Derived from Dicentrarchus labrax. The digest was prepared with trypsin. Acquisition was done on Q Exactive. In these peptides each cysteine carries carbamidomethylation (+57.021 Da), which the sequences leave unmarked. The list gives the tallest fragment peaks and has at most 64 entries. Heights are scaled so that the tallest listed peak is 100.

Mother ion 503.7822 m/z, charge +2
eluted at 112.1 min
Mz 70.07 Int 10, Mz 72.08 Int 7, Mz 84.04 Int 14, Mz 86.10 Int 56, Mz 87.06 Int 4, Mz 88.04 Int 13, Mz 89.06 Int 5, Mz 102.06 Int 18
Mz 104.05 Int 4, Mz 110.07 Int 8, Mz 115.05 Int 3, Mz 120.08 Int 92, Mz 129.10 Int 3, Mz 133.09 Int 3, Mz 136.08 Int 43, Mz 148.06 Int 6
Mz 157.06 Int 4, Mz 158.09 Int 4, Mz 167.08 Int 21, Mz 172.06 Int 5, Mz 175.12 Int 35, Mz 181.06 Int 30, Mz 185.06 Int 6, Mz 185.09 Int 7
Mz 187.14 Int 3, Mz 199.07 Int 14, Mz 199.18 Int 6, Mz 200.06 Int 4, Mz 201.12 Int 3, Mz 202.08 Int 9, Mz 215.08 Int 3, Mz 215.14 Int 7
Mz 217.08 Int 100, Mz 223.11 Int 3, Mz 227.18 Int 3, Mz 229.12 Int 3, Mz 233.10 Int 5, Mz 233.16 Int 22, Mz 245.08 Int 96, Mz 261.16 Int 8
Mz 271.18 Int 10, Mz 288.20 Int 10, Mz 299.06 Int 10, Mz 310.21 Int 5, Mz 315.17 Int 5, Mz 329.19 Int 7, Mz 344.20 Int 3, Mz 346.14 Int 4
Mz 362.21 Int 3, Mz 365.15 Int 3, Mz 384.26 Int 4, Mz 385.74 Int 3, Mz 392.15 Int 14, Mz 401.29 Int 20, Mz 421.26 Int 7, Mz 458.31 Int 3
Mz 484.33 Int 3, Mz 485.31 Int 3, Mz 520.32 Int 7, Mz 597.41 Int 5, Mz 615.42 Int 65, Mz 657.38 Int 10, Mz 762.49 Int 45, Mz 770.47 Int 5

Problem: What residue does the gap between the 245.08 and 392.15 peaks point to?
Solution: Here the gap is 147.07, a match for phenylalanine (F) with its residue mass of 147.07.

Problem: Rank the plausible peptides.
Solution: DEFLTLIR (98%)

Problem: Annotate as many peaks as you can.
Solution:
imm(E-H2O)	84.04
imm(L/I)	86.10
a1	88.04
imm(E)	102.06
imm(F)	120.08
y1-NH3	158.09
y1	175.12
int. LT-CO	187.14
int. LI-CO	199.18
int. LT	215.14
a2	217.08
int. LI	227.18
int. FL-CO	233.16
b2	245.08
int. FL	261.16
y2-NH3	271.18
y2	288.20
int. FLT-H2O	344.20
int. FLT	362.21
y3-NH3	384.26
b3	392.15
y3	401.29
y4-H2O	484.33
y4-NH3	485.31
y5-H2O	597.41
y5	615.42
y6	762.49

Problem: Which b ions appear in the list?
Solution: b2 and b3.